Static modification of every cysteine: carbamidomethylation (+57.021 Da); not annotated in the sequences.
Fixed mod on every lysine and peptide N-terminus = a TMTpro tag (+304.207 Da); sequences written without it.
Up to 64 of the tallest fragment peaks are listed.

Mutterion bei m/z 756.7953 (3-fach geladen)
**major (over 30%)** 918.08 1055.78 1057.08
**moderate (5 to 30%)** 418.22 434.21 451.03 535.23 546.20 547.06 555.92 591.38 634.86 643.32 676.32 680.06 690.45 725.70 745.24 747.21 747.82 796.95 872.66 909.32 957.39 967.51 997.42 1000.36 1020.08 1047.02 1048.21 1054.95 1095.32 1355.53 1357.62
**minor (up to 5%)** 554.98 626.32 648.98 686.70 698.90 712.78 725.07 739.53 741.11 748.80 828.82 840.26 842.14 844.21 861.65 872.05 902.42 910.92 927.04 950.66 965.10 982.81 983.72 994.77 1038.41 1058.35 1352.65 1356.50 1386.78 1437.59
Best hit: ELEPVQSAINKK
How sure: very high, 99%
Formula: C83[13C]21H177N19[15N]6O29
Precursor error: -1.3 ppm
Matched intensity: 19%
Bonds covered: 9 of 11
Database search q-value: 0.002
Source protein: Titin (TTN, Q8WZ42)
Organism: Homo sapiens
Precursor neutral mass: 2267.364 Da
Peak identities:
y1: 451.03
y3: 997.42
y4++: 555.92
y5++: 591.38
y6++: 634.86
y7++: 698.90
y9++: 796.95
y10++: 861.65
y11++: 918.08
b3: 676.32
b6: 1000.36

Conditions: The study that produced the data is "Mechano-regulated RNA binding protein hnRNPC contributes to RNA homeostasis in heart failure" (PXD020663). Taxon: Homo sapiens. Proteolysis: trypsin. These are CID spectra acquired on Orbitrap Fusion Lumos. MS2 resolution: low (0.5 m/z tolerance).